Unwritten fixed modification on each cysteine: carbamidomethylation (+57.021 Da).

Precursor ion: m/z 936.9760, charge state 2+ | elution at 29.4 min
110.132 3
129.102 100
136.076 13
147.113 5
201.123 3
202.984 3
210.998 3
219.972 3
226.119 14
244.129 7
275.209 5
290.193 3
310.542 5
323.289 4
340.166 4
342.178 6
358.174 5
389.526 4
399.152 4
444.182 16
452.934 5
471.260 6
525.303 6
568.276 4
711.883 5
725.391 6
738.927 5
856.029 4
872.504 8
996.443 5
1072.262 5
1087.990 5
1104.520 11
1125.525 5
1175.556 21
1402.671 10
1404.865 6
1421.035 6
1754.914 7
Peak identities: 147.113: y1 +K | 275.209: y2 +K | 525.303: y4 +SY | 725.391: y6 +AE | 1104.520: y9 +TYD | 1175.556: y10 +A | 1402.671: y12 +NL | 471.260: b4 | 129.102: y1-H2O | 568.276: b5-NH3 | 201.123: a2 | 342.178: internal NNL | 358.174: internal DKN | 136.076: imm Y
Proposed peptide: IDKNNLATYDAESYKK
Confidence in the match: 90%
Molecular formula: C82H129N21O29; Monoisotopic mass: 1871.9265 Da; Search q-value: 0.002; Observed mass: 1871.937 Da; Stretches of unproven order: I1-N4, N5-L6, T8-D10, A11-E12, S13-Y14

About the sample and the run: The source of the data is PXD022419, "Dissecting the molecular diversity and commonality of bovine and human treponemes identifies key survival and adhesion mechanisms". Sample conditions: material: cell pellet. Protein digestion was performed with trypsin. Run on Q Exactive.